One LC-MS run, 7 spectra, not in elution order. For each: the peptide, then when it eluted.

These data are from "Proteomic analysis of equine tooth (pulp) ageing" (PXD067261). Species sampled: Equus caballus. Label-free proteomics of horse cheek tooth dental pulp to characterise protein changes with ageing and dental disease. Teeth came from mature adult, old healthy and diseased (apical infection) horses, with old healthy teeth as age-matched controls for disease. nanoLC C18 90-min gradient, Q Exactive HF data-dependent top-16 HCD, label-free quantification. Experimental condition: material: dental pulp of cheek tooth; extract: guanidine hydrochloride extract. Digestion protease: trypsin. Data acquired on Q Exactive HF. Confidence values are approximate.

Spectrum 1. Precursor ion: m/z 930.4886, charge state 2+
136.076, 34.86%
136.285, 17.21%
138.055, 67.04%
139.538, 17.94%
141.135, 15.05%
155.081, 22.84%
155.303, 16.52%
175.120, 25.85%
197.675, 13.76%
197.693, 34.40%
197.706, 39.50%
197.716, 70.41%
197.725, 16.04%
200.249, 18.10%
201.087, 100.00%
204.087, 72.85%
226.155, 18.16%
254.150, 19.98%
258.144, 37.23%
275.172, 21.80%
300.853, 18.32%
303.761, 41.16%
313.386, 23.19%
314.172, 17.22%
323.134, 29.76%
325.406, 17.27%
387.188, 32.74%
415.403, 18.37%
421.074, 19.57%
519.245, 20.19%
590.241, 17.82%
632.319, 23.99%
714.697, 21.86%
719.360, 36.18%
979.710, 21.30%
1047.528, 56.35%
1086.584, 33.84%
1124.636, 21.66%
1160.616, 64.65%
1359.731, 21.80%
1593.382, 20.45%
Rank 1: AELGTDLLSQLSLEDQK
Confidence in the match: secure
Peak assignments: 275.17 is y2 +QK | 519.25 is y4 +ED | 632.32 is y5 +L | 719.36 is y6 +S | 1047.53 is y9 +SQL | 1160.62 is y10 +L | 201.09 is b2 +AE | 314.17 is b3 +L | 258.14 is y2-NH3 | 387.19 is LGTD internal
Recorded at 67.6 min

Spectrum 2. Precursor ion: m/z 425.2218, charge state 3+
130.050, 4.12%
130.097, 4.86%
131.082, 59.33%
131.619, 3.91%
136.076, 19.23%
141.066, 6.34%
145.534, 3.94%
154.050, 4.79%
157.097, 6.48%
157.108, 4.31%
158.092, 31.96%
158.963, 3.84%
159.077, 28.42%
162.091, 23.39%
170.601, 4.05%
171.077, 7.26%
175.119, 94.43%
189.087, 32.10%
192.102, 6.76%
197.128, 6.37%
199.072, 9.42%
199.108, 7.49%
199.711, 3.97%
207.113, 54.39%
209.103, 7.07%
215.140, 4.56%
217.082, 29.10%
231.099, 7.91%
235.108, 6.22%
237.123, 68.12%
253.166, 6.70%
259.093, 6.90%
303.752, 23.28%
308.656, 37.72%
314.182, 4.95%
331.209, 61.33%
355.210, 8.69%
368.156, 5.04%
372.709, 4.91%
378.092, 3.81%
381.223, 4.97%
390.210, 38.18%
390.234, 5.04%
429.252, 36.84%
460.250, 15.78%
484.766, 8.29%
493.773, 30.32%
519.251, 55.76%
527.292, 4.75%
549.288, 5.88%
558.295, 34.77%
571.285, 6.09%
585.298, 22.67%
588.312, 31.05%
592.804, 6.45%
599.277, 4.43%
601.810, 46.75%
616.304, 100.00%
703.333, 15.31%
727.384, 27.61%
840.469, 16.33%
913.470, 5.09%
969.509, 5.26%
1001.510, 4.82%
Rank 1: ASEELRQEGVR
Confidence in the match: secure
Peak assignments: 175.12 is y1 +R | 331.21 is y3 +GV | 460.25 is y4 +E | 588.31 is y5 +Q | 372.71 is y6^2 +R | 429.25 is y7^2 +L | 493.77 is y8^2 +E | 558.30 is y9^2 +E | 601.81 is y10^2 +S | 159.08 is b2 +AS | 157.11 is y1-H2O | 158.09 is y1-NH3 | 314.18 is y3-NH3 | 571.29 is y5-NH3 | 727.38 is y6-NH3 | 840.47 is y7-NH3 | 969.51 is y8-NH3 | 484.77 is y8-H2O^2 | 549.29 is y9-H2O^2 | 592.80 is y10-H2O^2 | 141.07 is b2-H2O | 131.08 is a2 | 157.10 is GV internal | 189.09 is SE-CO internal | 199.07 is SE-H2O internal | 217.08 is SE internal | 231.10 is EE-CO internal | 259.09 is EE internal | 527.29 is ELRQ internal
Recorded at 21.0 min

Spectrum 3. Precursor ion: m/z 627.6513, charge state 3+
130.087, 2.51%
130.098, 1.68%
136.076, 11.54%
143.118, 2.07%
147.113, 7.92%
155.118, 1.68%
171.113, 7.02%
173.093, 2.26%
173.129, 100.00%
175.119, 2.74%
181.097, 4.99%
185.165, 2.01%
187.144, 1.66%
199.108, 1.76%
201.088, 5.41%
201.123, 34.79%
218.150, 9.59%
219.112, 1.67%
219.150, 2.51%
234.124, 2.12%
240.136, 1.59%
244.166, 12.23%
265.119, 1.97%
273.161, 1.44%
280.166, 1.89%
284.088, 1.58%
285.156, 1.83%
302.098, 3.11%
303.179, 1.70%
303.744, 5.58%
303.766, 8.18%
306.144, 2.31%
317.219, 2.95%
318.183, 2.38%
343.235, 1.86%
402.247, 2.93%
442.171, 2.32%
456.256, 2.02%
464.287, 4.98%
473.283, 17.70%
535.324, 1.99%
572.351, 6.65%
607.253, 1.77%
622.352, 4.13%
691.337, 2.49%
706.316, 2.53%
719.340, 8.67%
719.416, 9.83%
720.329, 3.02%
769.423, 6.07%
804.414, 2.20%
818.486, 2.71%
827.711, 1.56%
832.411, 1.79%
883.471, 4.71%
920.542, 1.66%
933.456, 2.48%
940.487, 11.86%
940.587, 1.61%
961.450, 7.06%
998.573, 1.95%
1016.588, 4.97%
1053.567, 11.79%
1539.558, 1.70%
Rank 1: AEYEGDSIPTVFVAVAGR
Confidence in the match: secure
Peak assignments: 175.12 is y1 +R | 303.18 is y3 +AG | 402.25 is y4 +V | 473.28 is y5 +A | 572.35 is y6 +V | 719.42 is y7 +F | 818.49 is y8 +V | 1016.59 is y10 +PT | 201.09 is b2 +AE | 456.26 is y5-NH3 | 998.57 is y10-H2O | 832.41 is y16-NH3^2 | 173.09 is a2 | 136.08 is immonium Y
Likely interfering peptide: TVLGNFSAFVAK/2 at m/z 627.35, with 147.11 is y1 | 201.12 is b2 | 218.15 is y2 | 317.22 is y3 | 464.29 is y4 | 535.32 is y5 | 622.35 is y6 | 769.42 is y7 | 883.47 is y8 | 940.49 is y9 | 1053.57 is y10
Recorded at 64.8 min

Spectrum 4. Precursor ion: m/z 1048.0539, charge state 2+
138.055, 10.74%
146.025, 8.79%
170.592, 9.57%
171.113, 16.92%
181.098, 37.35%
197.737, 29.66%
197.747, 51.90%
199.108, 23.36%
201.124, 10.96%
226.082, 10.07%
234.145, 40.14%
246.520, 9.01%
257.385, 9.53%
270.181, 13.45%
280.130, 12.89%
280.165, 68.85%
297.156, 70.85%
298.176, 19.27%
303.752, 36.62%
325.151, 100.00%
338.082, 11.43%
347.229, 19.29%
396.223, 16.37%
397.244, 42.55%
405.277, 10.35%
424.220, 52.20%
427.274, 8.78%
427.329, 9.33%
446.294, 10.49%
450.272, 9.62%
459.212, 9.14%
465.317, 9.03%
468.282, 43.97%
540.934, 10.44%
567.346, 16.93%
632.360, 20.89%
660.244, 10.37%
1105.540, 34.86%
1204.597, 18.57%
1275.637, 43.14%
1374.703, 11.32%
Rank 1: [Gln->pyro-Glu]-QNVVPTVVAVGSDVDADVLSK
Confidence in the match: secure
Peak assignments: 234.15 is y2 +SK | 347.23 is y3 +L | 446.29 is y4 +V | 632.36 is y6 +AD | 1105.54 is y11 | 1204.60 is y12 +V | 1275.64 is y13 +A | 1374.70 is y14 +V | 226.08 is b2 +[Gln->pyro-Glu]-QN | 325.15 is b3 +V | 424.22 is b4 +V | 297.16 is a3 | 396.22 is a4 | 171.11 is VA internal | 181.10 is PT-H2O internal | 199.11 is PT internal | 201.12 is TV internal | 270.18 is VVA internal | 280.17 is VPT-H2O internal | 298.18 is VPT internal | 397.24 is VVPT internal | 468.28 is PTVVA internal | 567.35 is PTVVAV internal
Recorded at 77.3 min

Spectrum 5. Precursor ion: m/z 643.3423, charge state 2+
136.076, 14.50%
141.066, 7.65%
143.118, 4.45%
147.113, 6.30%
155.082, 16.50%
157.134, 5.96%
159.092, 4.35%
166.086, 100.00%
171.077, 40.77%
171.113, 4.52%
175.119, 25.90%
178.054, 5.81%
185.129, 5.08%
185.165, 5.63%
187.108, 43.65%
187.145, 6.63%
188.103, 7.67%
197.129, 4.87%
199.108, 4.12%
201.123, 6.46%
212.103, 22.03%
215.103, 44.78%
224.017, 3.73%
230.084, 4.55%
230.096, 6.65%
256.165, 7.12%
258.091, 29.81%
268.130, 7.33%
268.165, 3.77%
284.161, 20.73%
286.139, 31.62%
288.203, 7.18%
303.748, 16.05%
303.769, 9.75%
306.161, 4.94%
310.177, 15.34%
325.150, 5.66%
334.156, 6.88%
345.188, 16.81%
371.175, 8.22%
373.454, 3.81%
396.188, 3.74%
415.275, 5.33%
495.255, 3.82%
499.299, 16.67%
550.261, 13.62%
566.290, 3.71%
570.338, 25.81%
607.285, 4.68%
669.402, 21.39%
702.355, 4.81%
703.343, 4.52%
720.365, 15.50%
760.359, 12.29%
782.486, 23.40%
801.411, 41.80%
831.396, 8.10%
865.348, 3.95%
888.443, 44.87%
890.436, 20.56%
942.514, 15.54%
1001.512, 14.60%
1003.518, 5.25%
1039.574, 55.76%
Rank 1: VM[Oxidation]PC[Carbamidomethyl]LVAPVAGR
Confidence in the match: secure
Peak assignments: 175.12 is y1 +R | 499.30 is y5 | 570.34 is y6 +A | 669.40 is y7 +V | 782.49 is y8 +L | 942.51 is y9 +C[Carbamidomethyl] | 1039.57 is y10 +P
Recorded at 41.5 min

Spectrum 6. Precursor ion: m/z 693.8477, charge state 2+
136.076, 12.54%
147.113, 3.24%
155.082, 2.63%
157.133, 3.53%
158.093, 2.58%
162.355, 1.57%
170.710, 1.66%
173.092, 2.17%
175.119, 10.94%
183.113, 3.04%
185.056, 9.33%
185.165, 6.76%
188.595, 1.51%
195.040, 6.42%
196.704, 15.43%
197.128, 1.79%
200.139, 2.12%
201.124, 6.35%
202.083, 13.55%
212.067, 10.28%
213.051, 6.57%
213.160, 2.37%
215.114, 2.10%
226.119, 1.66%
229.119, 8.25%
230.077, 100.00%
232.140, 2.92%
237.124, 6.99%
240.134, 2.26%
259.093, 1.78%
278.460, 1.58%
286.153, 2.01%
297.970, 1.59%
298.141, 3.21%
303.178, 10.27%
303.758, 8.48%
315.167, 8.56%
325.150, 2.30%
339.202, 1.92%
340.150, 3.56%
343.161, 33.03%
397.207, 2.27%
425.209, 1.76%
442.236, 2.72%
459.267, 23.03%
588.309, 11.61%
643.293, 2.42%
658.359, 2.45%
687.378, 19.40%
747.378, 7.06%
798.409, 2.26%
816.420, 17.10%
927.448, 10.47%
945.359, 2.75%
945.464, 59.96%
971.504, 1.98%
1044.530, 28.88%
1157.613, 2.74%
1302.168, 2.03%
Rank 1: DNLVEEVEGVAGR
Confidence in the match: secure
Peak assignments: 175.12 is y1 +R | 232.14 is y2 +G | 303.18 is y3 +A | 459.27 is y5 +GV | 588.31 is y6 +E | 687.38 is y7 +V | 816.42 is y8 +E | 945.46 is y9 +E | 1044.53 is y10 +V | 1157.61 is y11 +L | 230.08 is b2 +DN | 343.16 is b3 +L | 158.09 is y1-NH3 | 215.11 is y2-NH3 | 286.15 is y3-NH3 | 798.41 is y8-H2O | 927.45 is y9-H2O | 212.07 is b2-H2O | 213.05 is b2-NH3 | 325.15 is b3-H2O | 202.08 is a2 | 315.17 is a3 | 185.17 is LV-CO internal | 201.12 is VE-CO internal | 213.16 is LV internal | 229.12 is VE internal | 259.09 is EE internal
Recorded at 61.4 min

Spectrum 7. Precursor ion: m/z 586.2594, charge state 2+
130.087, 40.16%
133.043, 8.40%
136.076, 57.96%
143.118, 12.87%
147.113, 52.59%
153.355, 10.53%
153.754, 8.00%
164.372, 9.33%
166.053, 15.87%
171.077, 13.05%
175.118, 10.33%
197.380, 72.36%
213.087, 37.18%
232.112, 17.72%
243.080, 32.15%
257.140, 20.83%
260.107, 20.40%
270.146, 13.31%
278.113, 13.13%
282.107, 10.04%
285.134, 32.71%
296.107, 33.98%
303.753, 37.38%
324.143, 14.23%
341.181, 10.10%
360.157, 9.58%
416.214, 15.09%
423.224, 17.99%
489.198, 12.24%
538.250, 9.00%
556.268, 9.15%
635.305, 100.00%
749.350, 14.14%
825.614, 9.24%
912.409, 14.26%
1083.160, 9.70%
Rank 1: VC[Carbamidomethyl]YNPDFEK
Confidence in the match: secure
Peak assignments: 147.11 is y1 +K | 423.22 is y3 +FE | 538.25 is y4 +D | 635.31 is y5 +P | 749.35 is y6 +N | 912.41 is y7 +Y | 260.11 is b2 +VC[Carbamidomethyl] | 130.09 is y1-NH3 | 232.11 is a2 | 213.09 is PD internal | 278.11 is YN internal | 360.16 is PDF internal | 489.20 is PDFE internal | 133.04 is immonium C(cam) | 136.08 is immonium Y
Recorded at 34.5 min